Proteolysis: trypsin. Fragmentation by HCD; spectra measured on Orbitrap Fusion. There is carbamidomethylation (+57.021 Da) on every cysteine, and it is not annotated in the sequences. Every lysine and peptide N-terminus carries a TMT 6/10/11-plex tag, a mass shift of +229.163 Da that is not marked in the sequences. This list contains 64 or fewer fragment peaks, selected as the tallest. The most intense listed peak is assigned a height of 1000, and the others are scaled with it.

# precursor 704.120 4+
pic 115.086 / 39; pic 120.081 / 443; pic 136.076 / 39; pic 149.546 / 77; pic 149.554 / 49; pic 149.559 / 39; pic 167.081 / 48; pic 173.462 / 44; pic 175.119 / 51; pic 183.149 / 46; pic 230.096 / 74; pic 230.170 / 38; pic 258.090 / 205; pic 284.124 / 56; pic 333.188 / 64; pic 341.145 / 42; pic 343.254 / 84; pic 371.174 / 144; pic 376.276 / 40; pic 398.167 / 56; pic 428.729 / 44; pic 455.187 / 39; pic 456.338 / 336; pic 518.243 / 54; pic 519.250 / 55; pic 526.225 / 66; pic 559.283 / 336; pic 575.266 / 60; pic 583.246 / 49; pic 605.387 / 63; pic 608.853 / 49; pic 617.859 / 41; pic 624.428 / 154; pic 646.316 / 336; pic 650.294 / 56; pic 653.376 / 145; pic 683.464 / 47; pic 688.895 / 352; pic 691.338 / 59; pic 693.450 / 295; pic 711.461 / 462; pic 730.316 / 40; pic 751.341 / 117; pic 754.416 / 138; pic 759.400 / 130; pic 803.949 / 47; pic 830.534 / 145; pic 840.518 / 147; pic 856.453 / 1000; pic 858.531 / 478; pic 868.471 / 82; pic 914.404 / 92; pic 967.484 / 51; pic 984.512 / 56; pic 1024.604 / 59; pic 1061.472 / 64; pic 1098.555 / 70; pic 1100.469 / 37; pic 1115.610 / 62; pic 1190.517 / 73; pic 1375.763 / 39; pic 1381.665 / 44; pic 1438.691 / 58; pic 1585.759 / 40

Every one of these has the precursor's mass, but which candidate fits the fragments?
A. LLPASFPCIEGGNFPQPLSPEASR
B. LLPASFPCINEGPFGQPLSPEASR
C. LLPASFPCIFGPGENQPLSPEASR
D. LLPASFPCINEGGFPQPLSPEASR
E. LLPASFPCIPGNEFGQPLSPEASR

Answer: C

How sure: 99%
Peak annotations:
  120.08 F immonium
  175.12 y1
  230.10 int PC-28
  230.17 intact tag
  258.09 int PC
  284.12 int PGE
  333.19 y3
  341.15 int GPGE
  343.25 b1
  371.17 int PCI
  398.17 int PGEN
  428.73 y8^2
  456.34 b2
  518.24 int FPCI
  526.23 int PGENQ
  559.28 y5
  575.27 int PCIFG
  624.43 b4
  646.32 y6
  683.46 a5
  691.34 y13^2
  693.45 b5-18
  711.46 b5
  759.40 y7
  830.53 a6
  840.52 b6-18
  856.45 y8
  858.53 b6
  967.48 y9-17
  984.51 y9
  1098.56 y10
  1115.61 b8
  1375.76 b10
  1381.67 y13
  1438.69 y14
  1585.76 y15